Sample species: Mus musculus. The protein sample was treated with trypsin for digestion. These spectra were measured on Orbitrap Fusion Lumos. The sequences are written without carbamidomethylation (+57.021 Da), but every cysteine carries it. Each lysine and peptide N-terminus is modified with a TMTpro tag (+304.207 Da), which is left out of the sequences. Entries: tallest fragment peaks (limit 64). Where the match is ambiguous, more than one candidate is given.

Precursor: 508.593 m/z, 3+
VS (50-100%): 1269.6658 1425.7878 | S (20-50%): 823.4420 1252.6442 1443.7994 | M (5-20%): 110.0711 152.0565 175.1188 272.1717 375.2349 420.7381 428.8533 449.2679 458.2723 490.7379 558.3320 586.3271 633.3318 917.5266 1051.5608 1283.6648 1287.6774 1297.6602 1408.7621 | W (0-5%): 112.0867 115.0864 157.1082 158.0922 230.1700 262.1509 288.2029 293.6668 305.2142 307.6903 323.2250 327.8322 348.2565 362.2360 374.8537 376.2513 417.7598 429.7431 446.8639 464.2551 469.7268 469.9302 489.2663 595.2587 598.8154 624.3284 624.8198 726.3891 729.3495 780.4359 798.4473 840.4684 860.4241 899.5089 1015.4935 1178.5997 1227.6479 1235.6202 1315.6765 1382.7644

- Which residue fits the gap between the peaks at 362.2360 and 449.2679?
  The residue matching the gap of 87.0319 is serine (S), residue mass 87.0320.

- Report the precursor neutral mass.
  1522.757 Da, calculated as (m/z − 1.00728) × 3.

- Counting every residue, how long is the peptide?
  10 amino acid residues.

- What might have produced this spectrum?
  #1 GSHPERT(+79.97)LSR: 0.98

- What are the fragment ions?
  175.1188,y1
558.3320,a3
586.3271,b3
449.2679,b2
110.0711,imm H
420.7381,y7-98^2
1051.5608,b7-98
458.2723,y4-98
375.2349,y3
305.2142,cleaved tag
840.4684,y7-98
112.0867,imm R-17
262.1509,y2
362.2360,b1
158.0922,y1-17
307.6903,y5-98^2
293.6668,b3^2
469.7268,y7^2
157.1082,y1-18
489.2663,y8-98^2